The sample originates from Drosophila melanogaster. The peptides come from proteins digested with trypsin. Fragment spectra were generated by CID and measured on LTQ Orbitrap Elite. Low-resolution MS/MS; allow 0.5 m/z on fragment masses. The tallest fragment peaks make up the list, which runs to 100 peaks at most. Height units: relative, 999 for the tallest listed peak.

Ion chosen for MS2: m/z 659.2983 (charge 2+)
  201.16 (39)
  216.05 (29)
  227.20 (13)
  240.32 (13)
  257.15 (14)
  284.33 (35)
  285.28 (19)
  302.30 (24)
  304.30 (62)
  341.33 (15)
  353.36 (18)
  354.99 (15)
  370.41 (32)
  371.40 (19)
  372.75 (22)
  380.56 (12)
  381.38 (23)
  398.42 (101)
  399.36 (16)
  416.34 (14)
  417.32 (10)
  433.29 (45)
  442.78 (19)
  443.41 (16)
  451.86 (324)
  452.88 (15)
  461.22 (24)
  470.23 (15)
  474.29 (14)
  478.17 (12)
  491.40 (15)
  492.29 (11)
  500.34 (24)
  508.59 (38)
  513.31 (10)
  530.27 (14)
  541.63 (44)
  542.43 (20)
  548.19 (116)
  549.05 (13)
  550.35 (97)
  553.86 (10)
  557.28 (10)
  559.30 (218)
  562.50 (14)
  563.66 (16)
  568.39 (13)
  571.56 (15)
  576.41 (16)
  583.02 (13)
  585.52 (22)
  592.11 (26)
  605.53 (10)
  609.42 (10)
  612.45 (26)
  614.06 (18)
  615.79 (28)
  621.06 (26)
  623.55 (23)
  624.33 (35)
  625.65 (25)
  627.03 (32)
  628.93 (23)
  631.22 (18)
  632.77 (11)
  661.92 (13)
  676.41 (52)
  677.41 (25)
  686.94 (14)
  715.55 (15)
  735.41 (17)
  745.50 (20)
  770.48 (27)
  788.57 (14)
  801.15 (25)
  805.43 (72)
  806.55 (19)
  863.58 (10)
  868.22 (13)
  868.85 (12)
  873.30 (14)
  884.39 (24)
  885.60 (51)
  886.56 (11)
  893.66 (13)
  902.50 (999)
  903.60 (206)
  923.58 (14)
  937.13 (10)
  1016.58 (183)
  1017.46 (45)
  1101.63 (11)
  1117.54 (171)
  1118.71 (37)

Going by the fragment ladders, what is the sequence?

For precursor m/z 659.2983 and charge 2+: neutral mass 1316.582 Da.

From the C-terminus, the y series, with water plus one proton (19.018) as its origin:
y2 304.30: +285.28 = a gap that could be E + R, or V + W
y3 433.29: +128.99 = E
y4 548.19: +114.90 = D
y5 676.41: +128.22 = K/Q
y6 805.43: +129.02 = E
y7 902.50: +97.07 = P
y8 1016.58: +114.08 = N
y9 1117.54: +100.96 = T
Step from the last y ion to MH+: 200.05 = a gap that could be A + E, or L/I + S, or T + V

The b series is read from the N-terminus and starts from a proton (1.007):
b2 201.16: +200.15 = a gap that could be A + E, or L/I + S, or T + V
b3 302.30: +101.14 = T
b 770.48: +468.18 = a stretch of undetermined residues

Result: [200.15]TNPE(K/Q)DE[285.28], incomplete where a mass is shown.

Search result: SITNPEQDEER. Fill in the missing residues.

SI accounts for the 200.15 gap (calc. 200.116).
ER accounts for the 285.28 gap (calc. 285.144).
Peptide mass: 1316.584 Da (calculated).

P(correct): 99%
Marked peaks: 304.30 [y2], 433.29 [y3], 548.19 [y4], 676.41 [y5], 805.43 [y6], 902.50 [y7], 451.86 [y7^2], 1016.58 [y8], 1117.54 [y9], 559.30 [y9^2], 201.16 [b2], 302.30 [b3], 770.48 [b7], 884.39 [y7-H2O], 550.35 [y9-H2O^2], 284.33 [b3-H2O], 398.42 [b4-H2O], 624.33 [b6-H2O], 549.05 [y4 13C], 677.41 [y5 13C], 806.55 [y6 13C], 903.60 [y7 13C], 1017.46 [y8 13C], 1118.71 [y9 13C]